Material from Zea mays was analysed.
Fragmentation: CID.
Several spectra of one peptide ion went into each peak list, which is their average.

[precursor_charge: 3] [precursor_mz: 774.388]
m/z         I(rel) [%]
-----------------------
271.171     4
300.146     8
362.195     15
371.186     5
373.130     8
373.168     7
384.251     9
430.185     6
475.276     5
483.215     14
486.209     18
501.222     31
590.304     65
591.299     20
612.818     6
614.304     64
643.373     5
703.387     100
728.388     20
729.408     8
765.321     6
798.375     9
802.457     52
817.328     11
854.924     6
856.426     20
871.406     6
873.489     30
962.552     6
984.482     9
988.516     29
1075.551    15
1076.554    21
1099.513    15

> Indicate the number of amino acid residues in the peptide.
It contains 23 residues.

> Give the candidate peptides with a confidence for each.
1) SDLGGAIIEGADFSDAVIDLSQK, 0.99

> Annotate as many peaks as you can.
300.15 is internal IEG | 362.20 is y3 | 371.19 is internal IEGA | 373.13 is internal EGAD | 373.17 is b4 | 430.19 is b5 | 475.28 is y4 | 483.22 is b6-H2O | 501.22 is b6 | 590.30 is y5 | 591.30 is y5+i | 614.30 is b7 | 703.39 is y6 | 802.46 is y7 | 856.43 is b9 | 873.49 is y8 | 984.48 is b11 | 988.52 is y9 | 1075.55 is y10 | 1099.51 is b12